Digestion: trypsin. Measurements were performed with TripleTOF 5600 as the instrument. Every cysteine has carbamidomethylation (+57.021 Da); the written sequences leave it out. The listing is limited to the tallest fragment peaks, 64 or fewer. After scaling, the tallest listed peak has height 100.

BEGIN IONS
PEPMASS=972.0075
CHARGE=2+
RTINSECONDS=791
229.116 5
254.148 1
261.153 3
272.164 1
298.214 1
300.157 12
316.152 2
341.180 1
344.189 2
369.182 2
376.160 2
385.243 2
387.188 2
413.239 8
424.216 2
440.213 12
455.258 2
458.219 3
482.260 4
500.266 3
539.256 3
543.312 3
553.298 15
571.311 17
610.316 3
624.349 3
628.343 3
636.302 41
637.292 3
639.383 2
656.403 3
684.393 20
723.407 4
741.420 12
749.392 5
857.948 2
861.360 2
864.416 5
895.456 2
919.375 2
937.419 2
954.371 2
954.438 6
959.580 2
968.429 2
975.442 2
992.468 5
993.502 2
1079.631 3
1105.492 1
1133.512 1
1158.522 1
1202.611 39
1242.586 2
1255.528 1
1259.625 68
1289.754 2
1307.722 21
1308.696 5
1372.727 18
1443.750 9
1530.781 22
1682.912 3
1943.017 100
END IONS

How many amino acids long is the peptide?
18 residues long.

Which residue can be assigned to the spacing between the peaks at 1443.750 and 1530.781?
Taking the difference yields 87.031, in agreement with serine (S), residue mass 87.032.

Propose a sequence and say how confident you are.
DIAISAIGPIQDLPDYNK
Match probability: 99%

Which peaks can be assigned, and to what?
  229.12 b(2)
  261.15 y(2)
  272.16 a(3)
  298.21 internal IAI
  300.16 b(3)
  385.24 a(4)
  413.24 b(4)
  424.22 y(3)
  482.26 b(5)-H2O
  500.27 b(5)
  539.26 y(4)
  543.31 a(6)
  553.30 b(6)-H2O
  571.31 b(6)
  636.30 y(5)
  656.40 a(7)
  684.39 b(7)
  723.41 b(8)-H2O
  741.42 b(8)
  749.39 y(6)
  857.95 y(16) 2+
  864.42 y(7)
  975.44 y(8)-NH3
  992.47 y(8)
  1202.61 y(10)
  1242.59 y(11)-NH3
  1259.63 y(11)
  1307.72 b(13)
  1372.73 y(12)
  1443.75 y(13)
  1530.78 y(14)
  1943.02 prec

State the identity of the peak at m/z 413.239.
The peak at m/z 413.239 belongs to b(4), i.e. the first 4 residues (DIAI), charge 1+.

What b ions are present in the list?
b2, b3, b4, b5, b6, b7, b8 and b13.

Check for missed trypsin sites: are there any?
None present.